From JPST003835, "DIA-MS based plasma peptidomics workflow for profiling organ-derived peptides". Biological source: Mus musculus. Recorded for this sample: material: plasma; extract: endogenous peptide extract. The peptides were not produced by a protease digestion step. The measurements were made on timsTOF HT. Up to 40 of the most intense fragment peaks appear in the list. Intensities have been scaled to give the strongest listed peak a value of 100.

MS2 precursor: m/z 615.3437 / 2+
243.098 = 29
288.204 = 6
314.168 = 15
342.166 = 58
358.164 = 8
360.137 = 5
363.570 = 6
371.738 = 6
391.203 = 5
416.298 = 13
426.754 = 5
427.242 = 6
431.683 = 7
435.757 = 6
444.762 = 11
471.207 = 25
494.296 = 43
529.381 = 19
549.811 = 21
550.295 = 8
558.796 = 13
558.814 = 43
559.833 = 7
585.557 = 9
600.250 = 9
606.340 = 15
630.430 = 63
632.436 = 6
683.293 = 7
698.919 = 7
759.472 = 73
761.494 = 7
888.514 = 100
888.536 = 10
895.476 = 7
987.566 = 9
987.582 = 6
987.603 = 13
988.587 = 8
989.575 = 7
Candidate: (+42.01)-AEVEETLKRL (near certain)
Mods: acetylation on the N-terminus
Calculated mass: 1228.6663 Da
Matched intensity: 79%
Bond coverage: 8 of 9
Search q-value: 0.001
From protein: Dynein light chain roadblock-type 1 (Dynlrb1, P62627)
Ions assigned:
243.098 = 29 [b2]
288.204 = 6 [y2]
314.168 = 15 [a3]
342.166 = 58 [b3]
358.164 = 8 [internal EVE]
360.137 = 5 [unassigned]
363.570 = 6 [unassigned]
371.738 = 6 [unassigned]
391.203 = 5 [unassigned]
416.298 = 13 [y3]
426.754 = 5 [unassigned]
427.242 = 6 [unassigned]
431.683 = 7 [unassigned]
435.757 = 6 [y7-H2O++]
444.762 = 11 [y7++]
471.207 = 25 [b4]
494.296 = 43 [y8++]
529.381 = 19 [y4]
549.811 = 21 [y9-H2O++]
550.295 = 8 [unassigned]
558.796 = 13 [unassigned]
558.814 = 43 [y9++]
559.833 = 7 [unassigned]
585.557 = 9 [unassigned]
600.250 = 9 [b5]
606.340 = 15 [precursor-H2O++]
630.430 = 63 [y5]
632.436 = 6 [unassigned]
683.293 = 7 [b6-H2O]
698.919 = 7 [unassigned]
759.472 = 73 [y6]
761.494 = 7 [unassigned]
888.514 = 100 [y7]
888.536 = 10 [unassigned]
895.476 = 7 [unassigned]
987.566 = 9 [unassigned]
987.582 = 6 [y8]
987.603 = 13 [unassigned]
988.587 = 8 [unassigned]
989.575 = 7 [unassigned]